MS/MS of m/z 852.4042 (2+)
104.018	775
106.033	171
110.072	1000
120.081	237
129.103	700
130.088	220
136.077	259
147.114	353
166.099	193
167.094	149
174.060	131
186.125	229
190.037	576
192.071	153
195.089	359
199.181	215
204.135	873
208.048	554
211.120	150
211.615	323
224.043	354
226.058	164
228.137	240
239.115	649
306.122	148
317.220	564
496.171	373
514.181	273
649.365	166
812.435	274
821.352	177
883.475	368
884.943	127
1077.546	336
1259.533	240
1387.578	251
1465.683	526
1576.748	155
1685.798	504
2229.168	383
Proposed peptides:
* [-17.0265]-QEDGTIGHAYGFQLGK, very high, 99%
PTMs: cyclisation to pyroglutamate on the N-terminus | Precursor mass error: -0.7 ppm | Share of listed intensity explained: 53% | Bond coverage: 9 of 15 | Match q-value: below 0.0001 | Neutral mass: 1702.794 Da | Order not shown by the fragments: Q1-T5, G7-H8, G11-F12
What each peak is: 147.114 y1; 204.135 y2; 317.220 y3; 649.365 y6; 812.435 y7; 883.475 y8; 1077.546 y10; 514.181 b5; 821.352 b8; 1259.533 b12; 1387.578 b13; 129.103 y1-H2O; 130.088 y1-NH3; 186.125 y2-H2O; 496.171 b5-H2O; 167.094 internal GH-CO; 195.089 internal GH; 110.072 immonium H; 120.081 immonium F; 136.077 immonium Y

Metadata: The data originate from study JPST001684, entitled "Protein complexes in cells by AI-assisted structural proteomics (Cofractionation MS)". Origin (species): Bacillus subtilis subsp. subtilis str. 168. Experimental condition: strain: 168. Digestion of the proteins employed trypsin. Instrument used: Q Exactive.